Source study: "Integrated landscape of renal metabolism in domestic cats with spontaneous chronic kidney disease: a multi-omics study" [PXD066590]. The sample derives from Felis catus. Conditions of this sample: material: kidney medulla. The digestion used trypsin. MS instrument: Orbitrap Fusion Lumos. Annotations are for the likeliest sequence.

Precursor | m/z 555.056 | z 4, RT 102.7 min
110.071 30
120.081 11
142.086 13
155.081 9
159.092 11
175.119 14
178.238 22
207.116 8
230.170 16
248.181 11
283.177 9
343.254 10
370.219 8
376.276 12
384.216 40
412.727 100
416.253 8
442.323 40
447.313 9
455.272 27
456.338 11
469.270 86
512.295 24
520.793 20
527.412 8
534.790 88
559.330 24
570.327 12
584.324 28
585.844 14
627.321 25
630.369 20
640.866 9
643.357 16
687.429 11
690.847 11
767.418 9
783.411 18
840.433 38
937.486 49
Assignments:
Imm-H 110.071
int PG 155.081
y1 175.119
y3++ 207.116
intact tag 230.170
b5++ 384.216
b6++ 412.727
b7++ 469.270
y4 512.295
b8++ 534.790
b3 559.330
b9++ 584.324
y5 627.321
b4 630.369
b10++ 640.866
b5 767.418
y7 783.411
y8 840.433
y9 937.486
Sequence: [TMT6plex]-TIDAHGLMVLPGGVDVHTR - 0.99
PTMs: a TMT 6/10/11-plex tag on the N-terminus
Molecular formula: C94[13C]4H162N27[15N]O28S
Explained intensity: 68%
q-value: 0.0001
Source protein: Dihydropyrimidinase like 4 (DPYSL4, A0ABI7X607)
Location: 144-162
Protein's organism: Felis catus